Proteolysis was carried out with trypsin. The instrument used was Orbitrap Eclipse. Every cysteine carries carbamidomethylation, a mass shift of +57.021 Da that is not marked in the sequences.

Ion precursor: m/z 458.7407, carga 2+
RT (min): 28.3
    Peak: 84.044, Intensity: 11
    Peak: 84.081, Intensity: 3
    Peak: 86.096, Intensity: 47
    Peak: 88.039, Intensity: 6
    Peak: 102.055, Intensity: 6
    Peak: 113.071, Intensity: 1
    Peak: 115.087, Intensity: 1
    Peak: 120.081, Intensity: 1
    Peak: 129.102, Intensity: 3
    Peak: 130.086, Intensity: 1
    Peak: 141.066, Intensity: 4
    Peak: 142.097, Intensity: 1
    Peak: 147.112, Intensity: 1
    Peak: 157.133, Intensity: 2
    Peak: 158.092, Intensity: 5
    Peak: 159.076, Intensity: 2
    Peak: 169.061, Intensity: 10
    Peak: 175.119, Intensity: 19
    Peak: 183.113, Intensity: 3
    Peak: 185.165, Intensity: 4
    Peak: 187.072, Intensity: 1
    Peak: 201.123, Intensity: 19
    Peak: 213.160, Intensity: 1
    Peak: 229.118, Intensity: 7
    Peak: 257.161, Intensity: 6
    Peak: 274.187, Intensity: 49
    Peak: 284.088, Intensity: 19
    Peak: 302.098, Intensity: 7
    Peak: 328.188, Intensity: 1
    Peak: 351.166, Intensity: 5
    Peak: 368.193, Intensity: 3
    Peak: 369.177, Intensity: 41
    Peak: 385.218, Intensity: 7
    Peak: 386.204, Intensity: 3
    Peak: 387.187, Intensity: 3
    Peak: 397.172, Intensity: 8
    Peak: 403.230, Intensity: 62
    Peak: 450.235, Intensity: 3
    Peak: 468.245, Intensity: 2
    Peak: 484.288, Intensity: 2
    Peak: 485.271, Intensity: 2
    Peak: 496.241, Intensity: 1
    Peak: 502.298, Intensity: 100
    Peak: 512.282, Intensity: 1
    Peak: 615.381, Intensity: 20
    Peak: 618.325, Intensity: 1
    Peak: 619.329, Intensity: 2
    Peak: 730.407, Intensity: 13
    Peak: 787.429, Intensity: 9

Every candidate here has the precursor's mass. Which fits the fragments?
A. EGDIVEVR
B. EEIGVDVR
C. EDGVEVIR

The answer is A.

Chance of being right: 99%
Ions assigned: 84.044 imm E-18 | 86.096 imm L/I | 88.039 imm D | 102.055 a1 | 158.092 y1-17 | 159.076 a2 | 169.061 b2-18 | 175.119 y1 | 185.165 int IV-28 | 187.072 b2 | 201.123 int DI-28 | 213.160 int IV | 229.118 int DI | 257.161 y2-17 | 274.187 y2 | 284.088 b3-18 | 302.098 b3 | 328.188 int DIV | 385.218 y3-18 | 386.204 y3-17 | 397.172 b4-18 | 403.230 y3 | 484.288 y4-18 | 485.271 y4-17 | 496.241 b5-18 | 502.298 y4 | 615.381 y5 | 730.407 y6 | 787.429 y7